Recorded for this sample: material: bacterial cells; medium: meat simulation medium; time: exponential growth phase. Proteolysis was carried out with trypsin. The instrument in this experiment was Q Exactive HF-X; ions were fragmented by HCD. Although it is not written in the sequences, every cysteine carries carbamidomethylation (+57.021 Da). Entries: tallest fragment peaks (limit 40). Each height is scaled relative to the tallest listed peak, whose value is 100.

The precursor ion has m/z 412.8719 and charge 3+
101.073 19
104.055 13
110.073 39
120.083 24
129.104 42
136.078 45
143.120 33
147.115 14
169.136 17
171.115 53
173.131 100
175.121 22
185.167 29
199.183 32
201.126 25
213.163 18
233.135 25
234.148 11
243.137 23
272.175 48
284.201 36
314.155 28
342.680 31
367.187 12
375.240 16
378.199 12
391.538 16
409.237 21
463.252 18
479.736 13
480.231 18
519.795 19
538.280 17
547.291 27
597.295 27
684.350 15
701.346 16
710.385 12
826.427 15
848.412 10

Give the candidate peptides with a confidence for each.
1. M[Oxidation]IQFYEHPR: 0.99

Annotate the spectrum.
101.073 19 imm Q
104.055 13 imm M
110.073 39 imm H
120.083 24 imm F
129.104 42 n/a
136.078 45 imm Y
143.120 33 n/a
147.115 14 n/a
169.136 17 n/a
171.115 53 n/a
173.131 100 n/a
175.121 22 y1
185.167 29 n/a
199.183 32 n/a
201.126 25 n/a
213.163 18 n/a
233.135 25 a2
234.148 11 n/a
243.137 23 n/a
272.175 48 y2
284.201 36 n/a
314.155 28 n/a
342.680 31 n/a
367.187 12 n/a
375.240 16 n/a
378.199 12 n/a
391.538 16 p-CH4SO³⁺
409.237 21 y3
463.252 18 n/a
479.736 13 y7-H2O²⁺
480.231 18 y7-NH3²⁺
519.795 19 n/a
538.280 17 y4
547.291 27 n/a
597.295 27 n/a
684.350 15 n/a
701.346 16 y5
710.385 12 n/a
826.427 15 n/a
848.412 10 y6

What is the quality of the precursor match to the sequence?
The expected m/z is 412.8659, making the error +14.6 ppm.

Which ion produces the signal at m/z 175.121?
The identity of the m/z 175.121 peak is y1: the last residue (R), charge 1+.